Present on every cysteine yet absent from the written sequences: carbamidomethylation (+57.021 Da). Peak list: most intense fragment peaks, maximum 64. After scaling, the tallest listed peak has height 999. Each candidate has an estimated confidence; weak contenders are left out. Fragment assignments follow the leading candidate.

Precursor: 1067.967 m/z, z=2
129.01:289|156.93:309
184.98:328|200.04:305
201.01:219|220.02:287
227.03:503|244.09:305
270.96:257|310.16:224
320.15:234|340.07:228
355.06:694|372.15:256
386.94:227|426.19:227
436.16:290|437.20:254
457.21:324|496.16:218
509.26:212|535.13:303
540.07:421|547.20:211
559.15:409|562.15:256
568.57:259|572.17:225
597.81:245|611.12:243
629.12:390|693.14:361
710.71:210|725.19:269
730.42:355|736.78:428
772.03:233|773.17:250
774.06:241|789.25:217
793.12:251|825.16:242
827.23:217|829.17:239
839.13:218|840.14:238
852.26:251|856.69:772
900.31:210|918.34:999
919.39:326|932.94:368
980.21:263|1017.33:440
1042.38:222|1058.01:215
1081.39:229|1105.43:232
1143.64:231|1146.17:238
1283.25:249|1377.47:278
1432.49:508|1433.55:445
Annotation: 310.16 -> y2; 457.21 -> y3; 572.17 -> y4; 629.12 -> y5; 730.42 -> y6; 918.34 -> y8; 1017.33 -> y9; 509.26 -> y9(2+); 540.07 -> b5; 840.14 -> b8; 129.01 -> y1-H2O; 900.31 -> y8-H2O; 1377.47 -> a13; 611.12 -> y5-H2O or a6; 919.39 -> y8+i
Best match: NAPEQVSNMM[Oxidation]VGMTGDFYK
Confidence: weak
Alternatives: NAPEQVSNM[Oxidation]MVGMTGDFYK (weak)
These differ only in where the modification sits.
Neutral mass: 2133.919 Da

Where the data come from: The sample was obtained from Trichodesmium erythraeum IMS101. The sample: strain: IMS101. The proteins were cleaved with trypsin. Analysis was carried out on Orbitrap Fusion. Fragments were measured at unit resolution, so match them within 0.5 m/z.